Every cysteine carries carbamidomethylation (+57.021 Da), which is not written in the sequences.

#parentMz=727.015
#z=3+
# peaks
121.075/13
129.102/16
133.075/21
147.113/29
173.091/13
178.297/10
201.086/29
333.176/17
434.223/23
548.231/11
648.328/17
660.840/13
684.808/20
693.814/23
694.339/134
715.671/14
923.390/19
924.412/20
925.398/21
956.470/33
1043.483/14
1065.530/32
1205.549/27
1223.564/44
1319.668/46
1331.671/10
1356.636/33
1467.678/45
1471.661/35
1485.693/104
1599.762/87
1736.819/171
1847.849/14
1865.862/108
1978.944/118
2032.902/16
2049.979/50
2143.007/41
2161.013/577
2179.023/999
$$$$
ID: EALEHKDREDYVPYTGEK (confidence 0.99)
PTMs: none | Theoretical neutral mass: 2178.0229 Da | Matched intensity: 72% | Organism: Homo sapiens
Peak identities: prec (2179.023) | y14 (1736.819) | y6 (694.339) | y16 (1978.944) | y15 (1865.862) | b12 (1485.693) | y13 (1599.762) | y17 (2049.979) | b12-H2O (1467.678) | b10 (1223.564) | y12 (1471.661) | y11 (1356.636) | y8 (956.470) | b2 (201.086) | y1 (147.113) | b10-H2O (1205.549) | b11++ (693.814) | y4 (434.223) | b11-H2O++ (684.808) | y3 (333.176) | y1-H2O (129.102) | b17 (2032.902) | y15-H2O (1847.849) | a2 (173.091) | internal PYTGE (548.231)

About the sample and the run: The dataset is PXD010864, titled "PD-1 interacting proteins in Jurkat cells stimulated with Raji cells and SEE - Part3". Source organism: Homo sapiens. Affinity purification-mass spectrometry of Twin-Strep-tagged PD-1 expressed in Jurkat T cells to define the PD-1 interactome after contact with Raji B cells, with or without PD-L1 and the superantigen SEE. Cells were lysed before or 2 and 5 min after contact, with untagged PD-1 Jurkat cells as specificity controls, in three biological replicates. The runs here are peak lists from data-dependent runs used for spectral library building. Experimental condition: strain: Jurkat T cells with Raji B cells; material: cell lysate; extract: Strep-Tactin affinity purification of PD-1 complexes. enzyme=trypsin. MS used: Orbitrap Fusion Lumos. Multiply charged fragments may be listed at their singly charged m/z, since the data were charge-deconvoluted.